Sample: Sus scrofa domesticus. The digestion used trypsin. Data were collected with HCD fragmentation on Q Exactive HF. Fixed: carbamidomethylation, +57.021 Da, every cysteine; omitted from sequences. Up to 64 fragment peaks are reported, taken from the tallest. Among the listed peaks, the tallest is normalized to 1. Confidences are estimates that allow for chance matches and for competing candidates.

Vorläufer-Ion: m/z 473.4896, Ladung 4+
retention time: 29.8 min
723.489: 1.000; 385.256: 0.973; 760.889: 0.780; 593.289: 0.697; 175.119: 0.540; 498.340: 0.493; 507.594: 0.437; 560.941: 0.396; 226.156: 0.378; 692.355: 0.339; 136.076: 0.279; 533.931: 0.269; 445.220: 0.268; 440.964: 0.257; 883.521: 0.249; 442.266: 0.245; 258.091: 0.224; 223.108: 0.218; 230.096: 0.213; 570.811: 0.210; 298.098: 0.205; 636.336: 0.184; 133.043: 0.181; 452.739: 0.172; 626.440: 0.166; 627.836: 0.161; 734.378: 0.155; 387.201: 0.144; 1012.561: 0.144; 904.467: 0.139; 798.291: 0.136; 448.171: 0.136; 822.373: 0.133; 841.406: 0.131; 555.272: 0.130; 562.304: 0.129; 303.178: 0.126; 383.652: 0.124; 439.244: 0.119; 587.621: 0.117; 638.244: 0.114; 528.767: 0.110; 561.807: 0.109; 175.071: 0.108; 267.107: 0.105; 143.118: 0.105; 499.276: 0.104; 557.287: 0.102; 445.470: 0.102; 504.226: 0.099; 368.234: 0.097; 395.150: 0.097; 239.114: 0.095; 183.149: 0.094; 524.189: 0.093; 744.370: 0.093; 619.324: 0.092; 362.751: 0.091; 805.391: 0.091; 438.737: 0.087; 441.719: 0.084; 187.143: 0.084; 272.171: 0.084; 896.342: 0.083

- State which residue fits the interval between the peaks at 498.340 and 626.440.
  Spacing 128.100 -> lysine (K), residue mass 128.095.

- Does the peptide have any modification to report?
  None.

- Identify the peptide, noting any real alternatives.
    LPCHENQECPKLPLR	0.99

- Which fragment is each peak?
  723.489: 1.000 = y6; 385.256: 0.973 = y3; 760.889: 0.780 = y12^2; 593.289: 0.697 = y14^3; 175.119: 0.540 = y1; 498.340: 0.493 = y4; 507.594: 0.437 = y12^3; 560.941: 0.396 = y13^3; 226.156: 0.378 = internal PK; 692.355: 0.339 = y11^2; 136.076: 0.279 = ?; 533.931: 0.269 = ?; 445.220: 0.268 = y14^4; 440.964: 0.257 = ?; 883.521: 0.249 = y7; 442.266: 0.245 = y7^2; 258.091: 0.224 = internal PC; 223.108: 0.218 = ?; 230.096: 0.213 = internal PC-CO; 570.811: 0.210 = y9^2; 298.098: 0.205 = internal CH; 636.336: 0.184 = ?; 133.043: 0.181 = immonium C(cam); 452.739: 0.172 = ?; 626.440: 0.166 = y5; 627.836: 0.161 = y10^2; 734.378: 0.155 = ?; 387.201: 0.144 = ?; 1012.561: 0.144 = y8; 904.467: 0.139 = ?; 798.291: 0.136 = ?; 448.171: 0.136 = ?; 822.373: 0.133 = ?; 841.406: 0.131 = ?; 555.272: 0.130 = ?; 562.304: 0.129 = y9-NH3^2; 303.178: 0.126 = ?; 383.652: 0.124 = ?; 439.244: 0.119 = ?; 587.621: 0.117 = ?; 638.244: 0.114 = ?; 528.767: 0.110 = ?; 561.807: 0.109 = y9-H2O^2; 175.071: 0.108 = ?; 267.107: 0.105 = internal HE; 143.118: 0.105 = ?; 499.276: 0.104 = ?; 557.287: 0.102 = ?; 445.470: 0.102 = y14^4 13C; 504.226: 0.099 = ?; 368.234: 0.097 = y3-NH3; 395.150: 0.097 = internal PCH; 239.114: 0.095 = internal HE-CO; 183.149: 0.094 = a2; 524.189: 0.093 = ?; 744.370: 0.093 = ?; 619.324: 0.092 = y10-NH3^2; 362.751: 0.091 = ?; 805.391: 0.091 = ?; 438.737: 0.087 = ?; 441.719: 0.084 = ?; 187.143: 0.084 = ?; 272.171: 0.084 = ?; 896.342: 0.083 = ?